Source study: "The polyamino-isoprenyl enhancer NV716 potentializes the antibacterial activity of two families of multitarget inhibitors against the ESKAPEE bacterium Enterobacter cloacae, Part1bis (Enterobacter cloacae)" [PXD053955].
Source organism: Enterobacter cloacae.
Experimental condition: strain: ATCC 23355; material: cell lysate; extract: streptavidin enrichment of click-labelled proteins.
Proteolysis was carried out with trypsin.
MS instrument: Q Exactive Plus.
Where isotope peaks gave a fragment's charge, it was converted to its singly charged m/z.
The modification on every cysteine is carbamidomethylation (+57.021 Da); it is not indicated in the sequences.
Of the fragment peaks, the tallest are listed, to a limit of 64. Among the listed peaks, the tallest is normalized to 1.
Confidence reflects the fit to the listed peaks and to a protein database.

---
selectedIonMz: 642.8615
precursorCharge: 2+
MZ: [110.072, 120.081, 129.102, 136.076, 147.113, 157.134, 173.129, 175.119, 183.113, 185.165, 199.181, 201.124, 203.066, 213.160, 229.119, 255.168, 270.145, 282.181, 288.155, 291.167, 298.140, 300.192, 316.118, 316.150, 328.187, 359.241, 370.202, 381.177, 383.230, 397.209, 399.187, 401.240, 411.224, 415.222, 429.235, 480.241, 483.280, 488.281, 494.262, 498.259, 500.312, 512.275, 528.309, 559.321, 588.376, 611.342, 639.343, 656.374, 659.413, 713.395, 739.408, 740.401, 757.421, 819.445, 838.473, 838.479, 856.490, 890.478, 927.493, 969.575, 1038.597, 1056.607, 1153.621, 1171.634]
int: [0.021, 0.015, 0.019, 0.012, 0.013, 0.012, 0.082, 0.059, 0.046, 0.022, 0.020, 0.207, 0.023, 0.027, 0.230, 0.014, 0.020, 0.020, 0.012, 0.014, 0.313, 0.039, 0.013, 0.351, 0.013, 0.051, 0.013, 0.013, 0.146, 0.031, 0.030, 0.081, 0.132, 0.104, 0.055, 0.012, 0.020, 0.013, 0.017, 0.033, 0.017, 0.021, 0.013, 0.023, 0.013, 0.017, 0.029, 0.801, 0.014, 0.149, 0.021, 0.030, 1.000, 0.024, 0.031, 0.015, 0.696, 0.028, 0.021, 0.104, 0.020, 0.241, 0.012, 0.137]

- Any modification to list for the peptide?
  No modification to report.

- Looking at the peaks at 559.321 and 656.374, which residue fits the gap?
  A residue mass of 97.053, that of proline (P), matches the observed gap of 97.053.

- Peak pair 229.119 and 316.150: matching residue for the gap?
  Gap 87.031: serine (S), residue mass 87.032.

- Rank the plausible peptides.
    IDSLVTPAELAR, probability 0.99

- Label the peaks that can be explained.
  y1 175.119 | internal-LV-28 185.165 | a2 201.124 | internal-DS 203.066 | internal-LV 213.160 | b2 229.119 | internal-TPA 270.145 | internal-SLV-18 282.181 | a3 288.155 | b3-18 298.140 | internal-SLV 300.192 | b3 316.150 | y3 359.241 | internal-TPAE 399.187 | a4 401.240 | b4-18 411.224 | internal-DSLV 415.222 | b4 429.235 | y4 488.281 | a5 500.312 | b5 528.309 | y5 559.321 | b6-18 611.342 | y6-17 639.343 | y6 656.374 | y7-18 739.408 | y7-17 740.401 | y7 757.421 | y8-18 838.479 | y8 856.490 | y9 969.575 | y10-18 1038.597 | y10 1056.607 | y11-18 1153.621 | y11 1171.634

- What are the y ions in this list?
  y1, y3, y4, y5, y6, y7, y8, y9, y10 and y11.

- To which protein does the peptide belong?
  Phospho-2-dehydro-3-deoxyheptonate aldolase (aroH, A0A7H8UHS4), residues 12 to 23.

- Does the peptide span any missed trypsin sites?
  No site was missed.

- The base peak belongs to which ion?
  The ion y7 gives the peak at m/z 757.421; it corresponds to the last 7 residues (TPAELAR), charge 1+.